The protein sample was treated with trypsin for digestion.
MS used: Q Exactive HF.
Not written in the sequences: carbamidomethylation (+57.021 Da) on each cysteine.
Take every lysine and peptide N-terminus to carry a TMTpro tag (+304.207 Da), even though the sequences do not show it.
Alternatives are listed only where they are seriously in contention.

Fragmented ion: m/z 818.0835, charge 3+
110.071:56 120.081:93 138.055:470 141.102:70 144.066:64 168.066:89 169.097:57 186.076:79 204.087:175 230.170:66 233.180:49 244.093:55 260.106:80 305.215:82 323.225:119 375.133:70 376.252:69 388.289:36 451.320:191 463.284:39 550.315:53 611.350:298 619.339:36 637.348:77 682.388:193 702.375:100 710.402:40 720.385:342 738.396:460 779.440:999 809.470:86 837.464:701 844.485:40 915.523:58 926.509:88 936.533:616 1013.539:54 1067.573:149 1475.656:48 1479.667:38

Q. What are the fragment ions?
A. y1+ +K (451.320), y2+ +C (611.350), y3+ +A (682.388), y4+ +P (779.440), y5+ +F (926.509), y6+ +S (1013.539), b1+ +A (376.252), b2+ +S (463.284), b3+ +S (550.315), b4+ +S (637.348), b5+ +T (738.396), b6+ +V (837.464), b7+ +V (936.533), b8+ +M (1067.573), b4-H2O+ (619.339), b5-H2O+ (720.385), a5+ (710.402), a6+ (809.470), internal PA-CO (141.102), internal PA (169.097), internal QD (244.093), internal MQ (260.106), internal MQD (375.133), Imm-F (120.081), tag ion (305.215)

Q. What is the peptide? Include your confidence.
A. ASSSTVVMQDESFPACK, probability 99%

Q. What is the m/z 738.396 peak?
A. Assignment for m/z 738.396: b5+, i.e. the first 5 residues (ASSST), charge 1+.